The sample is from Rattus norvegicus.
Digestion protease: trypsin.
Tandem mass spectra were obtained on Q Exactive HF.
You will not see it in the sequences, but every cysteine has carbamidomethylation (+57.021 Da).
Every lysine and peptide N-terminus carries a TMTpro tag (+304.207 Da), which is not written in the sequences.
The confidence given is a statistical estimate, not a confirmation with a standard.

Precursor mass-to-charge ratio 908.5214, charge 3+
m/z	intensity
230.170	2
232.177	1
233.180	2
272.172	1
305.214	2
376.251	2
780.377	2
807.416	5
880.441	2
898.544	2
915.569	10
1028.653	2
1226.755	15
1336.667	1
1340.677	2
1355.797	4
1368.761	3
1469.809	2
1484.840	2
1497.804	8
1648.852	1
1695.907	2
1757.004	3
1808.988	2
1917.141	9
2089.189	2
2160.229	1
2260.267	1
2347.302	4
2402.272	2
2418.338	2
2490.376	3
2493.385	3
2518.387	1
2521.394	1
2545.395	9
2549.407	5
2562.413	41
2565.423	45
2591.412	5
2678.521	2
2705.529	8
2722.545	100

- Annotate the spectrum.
  272.172 = y(2), 915.569 = y(5), 1028.653 = y(6), 1226.755 = y(8), 1355.797 = y(9), 1484.840 = y(10), 1917.141 = y(11), 2089.189 = y(13), 2160.229 = y(14), 376.251 = b(1), 807.416 = b(6), 1368.761 = b(8), 1497.804 = b(9), 1695.907 = b(11), 1808.988 = b(12), 898.544 = y(5)-NH3, 1469.809 = a(9), 305.214 = intact tag

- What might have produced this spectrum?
    ASTAGDKEEPTLPNKPR (confidence 99%)